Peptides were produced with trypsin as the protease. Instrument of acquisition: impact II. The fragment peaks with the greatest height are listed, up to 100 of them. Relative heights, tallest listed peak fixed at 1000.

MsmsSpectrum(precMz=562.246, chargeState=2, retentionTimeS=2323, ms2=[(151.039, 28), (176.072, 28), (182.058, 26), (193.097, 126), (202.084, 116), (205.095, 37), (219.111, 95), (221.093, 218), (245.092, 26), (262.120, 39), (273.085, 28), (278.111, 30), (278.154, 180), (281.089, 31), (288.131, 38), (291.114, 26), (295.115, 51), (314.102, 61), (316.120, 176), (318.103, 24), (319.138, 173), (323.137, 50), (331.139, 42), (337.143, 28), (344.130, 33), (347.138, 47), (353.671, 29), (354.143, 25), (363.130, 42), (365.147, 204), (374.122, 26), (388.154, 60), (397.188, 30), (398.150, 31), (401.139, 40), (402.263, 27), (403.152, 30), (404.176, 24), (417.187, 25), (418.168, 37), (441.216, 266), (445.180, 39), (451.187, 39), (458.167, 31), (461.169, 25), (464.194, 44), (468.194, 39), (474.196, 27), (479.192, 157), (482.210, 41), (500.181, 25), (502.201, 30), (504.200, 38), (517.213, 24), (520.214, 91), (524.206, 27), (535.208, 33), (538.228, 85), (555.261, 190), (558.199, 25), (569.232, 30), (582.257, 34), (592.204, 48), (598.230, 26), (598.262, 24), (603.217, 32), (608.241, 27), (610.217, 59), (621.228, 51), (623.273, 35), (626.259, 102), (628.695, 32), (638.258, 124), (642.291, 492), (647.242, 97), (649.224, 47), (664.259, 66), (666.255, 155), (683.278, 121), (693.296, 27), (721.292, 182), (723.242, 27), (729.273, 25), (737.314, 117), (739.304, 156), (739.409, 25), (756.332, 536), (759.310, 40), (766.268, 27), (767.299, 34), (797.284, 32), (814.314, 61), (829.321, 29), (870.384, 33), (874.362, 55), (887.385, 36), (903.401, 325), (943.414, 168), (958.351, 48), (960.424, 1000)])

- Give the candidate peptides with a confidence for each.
  - YGFNSNYMK 0.99

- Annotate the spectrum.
  193.097 -> a2, 205.095 -> internal-GF, 221.093 -> b2, 262.120 -> internal-FN, 278.111 -> internal-NY, 278.154 -> y2, 319.138 -> internal-GFN, 365.147 -> internal-SNY, 441.216 -> y3, 464.194 -> b4-H2O, 479.192 -> internal-NSNY, 482.210 -> b4, 538.228 -> y4-NH3, 555.261 -> y4, 569.232 -> b5, 642.291 -> y5, 666.255 -> b6-NH3, 683.278 -> b6, 739.304 -> y6-NH3, 756.332 -> y6, 829.321 -> b7-NH3, 903.401 -> y7, 960.424 -> y8

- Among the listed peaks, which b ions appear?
  b2, b4, b5 and b6.